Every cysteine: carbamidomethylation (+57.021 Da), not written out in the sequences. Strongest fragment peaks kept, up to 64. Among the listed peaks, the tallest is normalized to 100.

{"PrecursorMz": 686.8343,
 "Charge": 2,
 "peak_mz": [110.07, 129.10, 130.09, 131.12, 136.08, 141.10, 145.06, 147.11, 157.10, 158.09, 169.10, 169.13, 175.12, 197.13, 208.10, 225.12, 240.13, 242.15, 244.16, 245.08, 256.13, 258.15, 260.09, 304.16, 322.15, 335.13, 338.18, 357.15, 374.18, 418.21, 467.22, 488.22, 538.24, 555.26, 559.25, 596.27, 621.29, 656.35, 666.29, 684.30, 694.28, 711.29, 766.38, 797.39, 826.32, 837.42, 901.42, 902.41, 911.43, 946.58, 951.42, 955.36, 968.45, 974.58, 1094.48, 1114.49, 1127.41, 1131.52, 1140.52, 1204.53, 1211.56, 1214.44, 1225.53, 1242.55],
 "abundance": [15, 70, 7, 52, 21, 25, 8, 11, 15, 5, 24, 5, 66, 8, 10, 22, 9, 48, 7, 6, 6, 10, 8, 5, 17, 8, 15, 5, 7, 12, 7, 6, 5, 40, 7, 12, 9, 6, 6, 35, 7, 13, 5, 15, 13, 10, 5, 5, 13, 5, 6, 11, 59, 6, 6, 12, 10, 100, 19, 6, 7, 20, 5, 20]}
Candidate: LQYGNIEHNER 99%
Modifications: none; Chemical formula: C58H89N19O20; Theoretical neutral mass: 1371.6531 Da; Explained intensity: 51%; Bond coverage: 9 of 10; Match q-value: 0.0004; Precursor neutral mass: 1371.654 Da
Assignments:
imm. H 110.07
imm. Y 136.08
y1-NH3 158.09
y1 175.12
b2-NH3 225.12
b2 242.15
y2 304.16
int YGN 335.13
y3 418.21
y4-NH3 538.24
y4 555.26
b5-NH3 559.25
y10-H2O++ 621.29
y5-H2O 666.29
y5 684.30
y6 797.39
y7 911.43
y8-NH3 951.42
y8 968.45
y9-NH3 1114.49
y9 1131.52
y10-NH3 1242.55

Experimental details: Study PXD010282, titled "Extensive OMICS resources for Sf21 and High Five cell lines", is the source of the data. Species in the dataset: Spodoptera frugiperda and Trichoplusia ni. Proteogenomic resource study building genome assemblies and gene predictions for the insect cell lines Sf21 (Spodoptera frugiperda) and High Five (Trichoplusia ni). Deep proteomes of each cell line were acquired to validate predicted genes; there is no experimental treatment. The sample: strain: Sf21; material: cells; extract: tryptic peptides, high pH reversed-phase prefractionated; method: MaxQuant Andromeda peak list, HCD FTMS. The digesting enzyme was trypsin. Fragment m/z values are singly charged equivalents where a charge could be assigned, and as recorded otherwise.